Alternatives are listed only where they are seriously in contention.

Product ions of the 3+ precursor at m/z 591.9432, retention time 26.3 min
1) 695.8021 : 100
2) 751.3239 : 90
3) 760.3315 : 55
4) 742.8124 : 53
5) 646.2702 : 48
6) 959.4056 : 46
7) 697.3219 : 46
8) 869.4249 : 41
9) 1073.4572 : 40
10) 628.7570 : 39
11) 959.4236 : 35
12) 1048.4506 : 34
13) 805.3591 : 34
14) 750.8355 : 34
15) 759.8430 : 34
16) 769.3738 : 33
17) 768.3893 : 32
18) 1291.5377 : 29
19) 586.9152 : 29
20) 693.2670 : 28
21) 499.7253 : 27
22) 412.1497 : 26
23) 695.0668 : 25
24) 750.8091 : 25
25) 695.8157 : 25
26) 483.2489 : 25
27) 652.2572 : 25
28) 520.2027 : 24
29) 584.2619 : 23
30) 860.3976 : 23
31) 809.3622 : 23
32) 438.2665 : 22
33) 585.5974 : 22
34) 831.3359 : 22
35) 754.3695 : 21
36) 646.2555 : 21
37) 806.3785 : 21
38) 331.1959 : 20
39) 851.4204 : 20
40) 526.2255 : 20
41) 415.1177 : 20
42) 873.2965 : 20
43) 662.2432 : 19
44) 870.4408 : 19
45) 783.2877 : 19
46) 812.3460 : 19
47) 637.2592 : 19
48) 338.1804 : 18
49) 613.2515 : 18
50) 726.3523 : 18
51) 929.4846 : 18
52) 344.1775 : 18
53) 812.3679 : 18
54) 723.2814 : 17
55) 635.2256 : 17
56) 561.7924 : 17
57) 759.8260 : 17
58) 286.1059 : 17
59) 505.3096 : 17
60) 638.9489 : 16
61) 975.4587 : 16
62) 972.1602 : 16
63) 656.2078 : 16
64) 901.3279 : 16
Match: GVVQVENENHC(+57.02)DFVK
Confidence: probable, 85%
Observed mass: 1772.808 Da
Residues the ladder does not order: G1-V2, E6-N7, E8-N9, H10-K15
Identified fragments: 805.3591 -> y(6), 1048.4506 -> y(8), 1291.5377 -> y(10), 646.2702 -> y(10)^2, 695.8021 -> y(11)^2, 759.8430 -> y(12)^2, 809.3622 -> y(13)^2, 637.2592 -> y(10)-H2O^2, 750.8355 -> y(12)-H2O^2, 751.3239 -> y(12)-NH3^2

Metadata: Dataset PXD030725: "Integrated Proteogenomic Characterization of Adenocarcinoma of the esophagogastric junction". The sample was obtained from Homo sapiens. Sample details: material: esophagogastric junction tissue. The peptides come from proteins digested with trypsin. The experiment used autoflex as its mass spectrometer.